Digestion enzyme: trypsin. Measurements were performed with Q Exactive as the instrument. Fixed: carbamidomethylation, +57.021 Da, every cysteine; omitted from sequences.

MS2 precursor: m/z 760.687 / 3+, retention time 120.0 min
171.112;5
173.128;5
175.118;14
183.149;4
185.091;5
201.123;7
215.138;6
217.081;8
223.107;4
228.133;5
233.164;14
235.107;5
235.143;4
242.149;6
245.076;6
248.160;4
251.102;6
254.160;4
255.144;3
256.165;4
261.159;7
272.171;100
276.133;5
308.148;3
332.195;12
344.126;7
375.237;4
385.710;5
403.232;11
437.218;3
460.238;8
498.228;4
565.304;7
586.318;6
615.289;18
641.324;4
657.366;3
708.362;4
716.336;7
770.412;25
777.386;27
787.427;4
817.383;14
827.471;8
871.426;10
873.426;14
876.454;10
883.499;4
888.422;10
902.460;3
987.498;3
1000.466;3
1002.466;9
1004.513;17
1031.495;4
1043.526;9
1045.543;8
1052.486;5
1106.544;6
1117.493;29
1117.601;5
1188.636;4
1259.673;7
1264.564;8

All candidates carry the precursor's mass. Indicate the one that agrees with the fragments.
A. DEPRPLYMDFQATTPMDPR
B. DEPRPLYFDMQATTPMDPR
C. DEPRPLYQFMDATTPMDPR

Answer: A

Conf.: high, 99%
Peak annotations: 175.118 [y1] | 217.081 [a2] | 245.076 [b2] | 254.160 [y2-H2O] | 255.144 [y2-NH3] | 272.171 [y2] | 276.133 [internal-FQ] | 308.148 [y5++] | 344.126 [internal-PMD] | 498.228 [b4] | 615.289 [y5] | 708.362 [b6] | 716.336 [y6] | 817.383 [y7] | 871.426 [b7] | 888.422 [y8] | 1002.466 [b8] | 1117.493 [b9] | 1264.564 [b10]